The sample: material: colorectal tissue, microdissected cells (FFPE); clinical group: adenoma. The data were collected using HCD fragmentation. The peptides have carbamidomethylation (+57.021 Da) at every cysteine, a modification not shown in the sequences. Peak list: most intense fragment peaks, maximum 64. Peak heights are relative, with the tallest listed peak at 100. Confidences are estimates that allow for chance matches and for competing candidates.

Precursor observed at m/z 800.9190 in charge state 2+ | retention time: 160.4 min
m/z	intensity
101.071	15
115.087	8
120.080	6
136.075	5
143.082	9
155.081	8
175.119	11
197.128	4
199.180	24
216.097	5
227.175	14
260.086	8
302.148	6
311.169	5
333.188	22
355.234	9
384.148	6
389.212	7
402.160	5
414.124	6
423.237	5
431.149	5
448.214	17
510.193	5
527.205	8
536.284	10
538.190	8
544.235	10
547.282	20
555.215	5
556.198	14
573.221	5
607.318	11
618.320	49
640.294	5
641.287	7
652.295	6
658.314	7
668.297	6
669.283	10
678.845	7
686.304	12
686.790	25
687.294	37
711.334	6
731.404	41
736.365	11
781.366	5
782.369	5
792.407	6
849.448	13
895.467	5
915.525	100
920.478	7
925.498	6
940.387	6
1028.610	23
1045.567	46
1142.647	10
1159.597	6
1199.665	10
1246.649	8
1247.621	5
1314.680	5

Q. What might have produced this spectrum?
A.
1) AASGDGNILALAVDASR (99%)

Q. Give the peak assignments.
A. 115.09 [a2+], 143.08 [b2+], 175.12 [y1+], 199.18 [internal-IL-CO], 216.10 [internal-ASG], 227.18 [internal-IL], 260.09 [internal-SGD], 333.19 [y3+], 355.23 [internal-ALAV], 384.15 [b5-H2O+], 402.16 [b5+], 448.21 [y4+], 547.28 [y5+], 555.22 [b7-H2O+], 556.20 [b7-NH3+], 573.22 [b7+], 618.32 [y6+], 658.31 [a8+], 668.30 [b8-H2O+], 669.28 [b8-NH3+], 686.30 [b8+], 731.40 [y7+], 782.37 [b9-NH3+], 792.41 [precursor-NH3++], 915.53 [y9+], 1028.61 [y10+], 1142.65 [y11+], 1199.67 [y12+]